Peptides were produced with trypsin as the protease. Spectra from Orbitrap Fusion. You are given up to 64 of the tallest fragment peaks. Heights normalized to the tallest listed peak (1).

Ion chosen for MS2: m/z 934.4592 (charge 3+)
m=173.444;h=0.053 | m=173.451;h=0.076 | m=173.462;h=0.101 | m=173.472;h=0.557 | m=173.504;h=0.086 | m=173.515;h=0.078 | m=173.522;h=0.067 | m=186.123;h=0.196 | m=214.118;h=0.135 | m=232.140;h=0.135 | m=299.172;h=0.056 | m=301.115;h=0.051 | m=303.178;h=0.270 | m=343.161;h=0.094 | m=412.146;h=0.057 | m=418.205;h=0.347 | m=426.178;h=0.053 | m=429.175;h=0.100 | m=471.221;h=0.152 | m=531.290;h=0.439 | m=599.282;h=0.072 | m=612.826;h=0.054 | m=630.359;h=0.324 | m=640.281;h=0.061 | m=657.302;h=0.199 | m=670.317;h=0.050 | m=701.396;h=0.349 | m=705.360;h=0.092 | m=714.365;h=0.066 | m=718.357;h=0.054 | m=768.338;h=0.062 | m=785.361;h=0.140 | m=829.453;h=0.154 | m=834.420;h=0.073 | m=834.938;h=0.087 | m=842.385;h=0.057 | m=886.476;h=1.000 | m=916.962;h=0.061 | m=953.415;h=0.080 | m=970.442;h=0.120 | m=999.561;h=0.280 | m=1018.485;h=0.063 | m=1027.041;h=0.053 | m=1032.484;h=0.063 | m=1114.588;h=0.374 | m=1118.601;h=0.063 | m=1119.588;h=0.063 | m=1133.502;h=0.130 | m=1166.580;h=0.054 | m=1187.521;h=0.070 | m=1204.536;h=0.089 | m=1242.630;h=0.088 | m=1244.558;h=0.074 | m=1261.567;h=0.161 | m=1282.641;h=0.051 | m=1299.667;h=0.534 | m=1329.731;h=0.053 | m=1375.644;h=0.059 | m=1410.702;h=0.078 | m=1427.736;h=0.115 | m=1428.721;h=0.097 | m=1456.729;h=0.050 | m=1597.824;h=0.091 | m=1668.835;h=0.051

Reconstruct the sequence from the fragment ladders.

Neutral mass 2800.356 Da (precursor m/z 934.4592, 3+).

From the C-terminus, the y series, with water plus one proton (19.018) as its origin:
y2 232.140: +213.122 = maybe G + R, or N + V; order not shown
y3 303.178: +71.038 = A
y4 418.205: +115.027 = D
y5 531.290: +113.085 = L/I
y6 630.359: +99.069 = V
y7 701.396: +71.037 = A
y8 829.453: +128.057 = Q
y9 886.476: +57.023 = G
y10 999.561: +113.085 = L/I
y11 1114.588: +115.027 = D
y13 1299.667: +185.079 = maybe A + N, or G + Q; order not shown
y14 1427.736: +128.069 = Q
y16 1597.824: +170.088 = maybe A + V, or G + L/I; order not shown
Whole peptide (MH+) minus the last y ion: 1203.54 = a stretch of undetermined residues

The b ladder begins at 1.007 (a proton) and is read from the N-terminus:
b2 214.118: +213.111 = maybe G + R, or N + V; order not shown
b3 343.161: +129.043 = E
b4 471.221: +128.060 = Q
b5 657.302: +186.081 = W
b6 785.361: +128.059 = Q
b7 842.385: +57.024 = G
b8 970.442: +128.057 = Q
b9 1133.502: +163.060 = Y
b10 1204.536: +71.034 = A
b11 1261.567: +57.031 = G

Joining the ladders at b 1261.567 and y 1427.736: 113.07 = L/I

These steps get as far as <213.111>EQWQGQYAGLQ<185.079>DLGQAVLDA<213.122>, leaving the gaps open. L = Leu or Ile.

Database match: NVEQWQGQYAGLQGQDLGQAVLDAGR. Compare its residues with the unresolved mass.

NV weighs 213.111, for the gap of 213.111.
GQ weighs 185.080, for the gap of 185.079.
GR weighs 213.123, for the gap of 213.122.
Total: 2800.353 Da calculated, 2800.356 Da from the precursor.

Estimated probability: 99%
Peak identities:
  886.476 y9
  1299.667 y13
  531.290 y5
  1114.588 y11
  701.396 y7
  418.205 y4
  630.359 y6
  999.561 y10
  303.178 y3
  657.302 b5
  186.123 a2
  1261.567 b11
  829.453 y8
  471.221 b4
  785.361 b6
  214.118 b2
  232.140 y2
  1133.502 b9
  970.442 b8
  1427.736 y14
  429.175 int QGQD
  343.161 b3
  705.360 y14-H2O^2+
  1597.824 y16
  1204.536 b10
  834.938 y17^2+
  953.415 b8-NH3
  1410.702 y14-NH3
  1187.521 b10-NH3
  714.365 y14^2+
  768.338 b6-NH3
  640.281 b5-NH3
  842.385 b7
  299.172 int GLQ
  612.826 y12-H2O^2+
  1282.641 y13-NH3
  301.115 int GQD